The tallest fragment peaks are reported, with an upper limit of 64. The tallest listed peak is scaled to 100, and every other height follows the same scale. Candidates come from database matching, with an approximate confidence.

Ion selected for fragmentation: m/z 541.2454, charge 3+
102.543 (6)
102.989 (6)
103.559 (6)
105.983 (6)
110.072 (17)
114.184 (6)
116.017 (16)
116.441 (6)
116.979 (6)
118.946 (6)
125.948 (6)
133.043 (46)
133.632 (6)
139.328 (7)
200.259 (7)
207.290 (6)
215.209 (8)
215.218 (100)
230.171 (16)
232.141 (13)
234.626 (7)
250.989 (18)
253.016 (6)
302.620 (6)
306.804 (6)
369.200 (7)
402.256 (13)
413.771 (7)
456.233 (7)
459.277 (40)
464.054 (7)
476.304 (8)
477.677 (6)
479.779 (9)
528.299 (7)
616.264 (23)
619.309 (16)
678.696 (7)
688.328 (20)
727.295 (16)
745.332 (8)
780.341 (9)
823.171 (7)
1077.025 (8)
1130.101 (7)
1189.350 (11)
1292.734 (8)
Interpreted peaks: 232.141 [y2], 369.200 [y3], 456.233 [y4], 616.264 [y5], 402.256 [b2], 459.277 [b3], 619.309 [b4], 727.295 [y6-NH3], 110.072 [immonium H], 133.043 [immonium C(cam)], 230.171 [whole tag]
Peptide: [+229.1629]-TAGC[+57.0215]C[+57.0215]VQC[+57.0215]SHGR, probability 99%
Chemical formula: C59[13C]4H105N22[15N]O21S3 | Theoretical neutral mass: 1620.7122 Da | Precursor error: +1.3 ppm | Protein match: Lysine-specific demethylase 4A (KDM4A, O75164) | Measured neutral mass: 1620.714 Da | Order not shown by the fragments: T1-A2, C5-Q7, G11-R12

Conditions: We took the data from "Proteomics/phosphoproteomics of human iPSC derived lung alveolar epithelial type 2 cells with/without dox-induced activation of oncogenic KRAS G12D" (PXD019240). Source organism: Homo sapiens. Sample conditions: strain: iPSC line with NKX2-1 GFP and SFTPC tdTomato reporters; material: iPSC-derived alveolar epithelial type 2 cells; genotype: doxycycline-inducible KRAS G12D in AAVS1; extract: whole proteome; tmt mix: doxycycline vs vehicle. enzyme=trypsin. These spectra were measured on Q Exactive HF-X. Processing: isotope clusters collapsed and converted to charge 1; other peaks left as measured.